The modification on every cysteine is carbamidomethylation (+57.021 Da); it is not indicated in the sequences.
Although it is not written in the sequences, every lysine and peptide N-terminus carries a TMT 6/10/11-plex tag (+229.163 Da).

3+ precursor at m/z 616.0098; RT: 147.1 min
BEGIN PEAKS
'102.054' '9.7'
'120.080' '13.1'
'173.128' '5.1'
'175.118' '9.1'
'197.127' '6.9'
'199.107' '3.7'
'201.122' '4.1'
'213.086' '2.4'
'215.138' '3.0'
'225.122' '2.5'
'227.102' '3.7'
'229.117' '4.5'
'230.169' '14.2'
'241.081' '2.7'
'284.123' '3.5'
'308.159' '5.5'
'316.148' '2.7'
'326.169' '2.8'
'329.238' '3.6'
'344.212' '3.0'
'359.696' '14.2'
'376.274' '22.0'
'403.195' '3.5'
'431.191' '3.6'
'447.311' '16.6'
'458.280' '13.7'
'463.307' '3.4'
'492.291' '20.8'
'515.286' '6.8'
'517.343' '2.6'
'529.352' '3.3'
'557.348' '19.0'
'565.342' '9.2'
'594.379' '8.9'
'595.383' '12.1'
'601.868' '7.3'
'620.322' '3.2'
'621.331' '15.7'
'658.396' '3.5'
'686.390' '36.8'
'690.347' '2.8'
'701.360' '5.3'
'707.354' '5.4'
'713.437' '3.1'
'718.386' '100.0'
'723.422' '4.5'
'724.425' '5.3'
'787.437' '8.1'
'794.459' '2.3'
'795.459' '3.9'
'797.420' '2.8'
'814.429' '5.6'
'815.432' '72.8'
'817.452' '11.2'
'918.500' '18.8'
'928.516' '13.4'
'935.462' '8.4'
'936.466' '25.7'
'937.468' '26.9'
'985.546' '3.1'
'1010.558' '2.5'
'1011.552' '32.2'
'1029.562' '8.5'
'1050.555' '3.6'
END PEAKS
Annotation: immonium E = 102.054; immonium F = 120.080; int TV-CO = 173.128; y1+ = 175.118; int VP = 197.127; int PE-CO = 199.107; int TV = 201.122; int IT = 215.138; int PE = 227.102; int EV = 229.117; tag ion = 230.169; int PEG = 284.123; int VPE-H2O = 308.159; int VPE = 326.169; b1+ = 329.238; y6++ = 359.696; int PEGF = 431.191; b2+ = 458.280; y4+ = 492.291; a3+ = 529.352; b3+ = 557.348; y5+ = 621.331; a4+ = 658.396; b4+ = 686.390; y6-NH3+ = 701.360; y6+ = 718.386; a5+ = 787.437; b5-H2O+ = 797.420; b5+ = 815.432; y7+ = 817.452; y8+ = 918.500; b6+ = 928.516; b7-H2O+ = 1011.552; b7+ = 1029.562
Suggested sequence: VEVEEITVPEGFLR (high, 99%)
Chemical formula: C81[13C]4H137N18[15N]O26; Calculated mass: 1845.0087 Da; Share of listed intensity explained: 70%; Source protein: Fucose kinase (FCSK, A0ABI7WAI7); Location: 927-940
Probable second peptide in the scan: NFESLDLAEFAK (3+, m/z 614.67): y1+ = 376.274; y2+ = 447.311; y3+ = 594.379; b3+ = 620.322; b4+ = 707.354; y4+ = 723.422; y5+ = 794.459; b6+ = 935.462

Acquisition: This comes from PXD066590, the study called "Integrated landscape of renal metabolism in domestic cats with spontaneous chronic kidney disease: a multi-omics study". Organism: Felis catus. Recorded for this sample: material: kidney cortex. Cleaved with trypsin. Mass spectrometer: Orbitrap Fusion Lumos.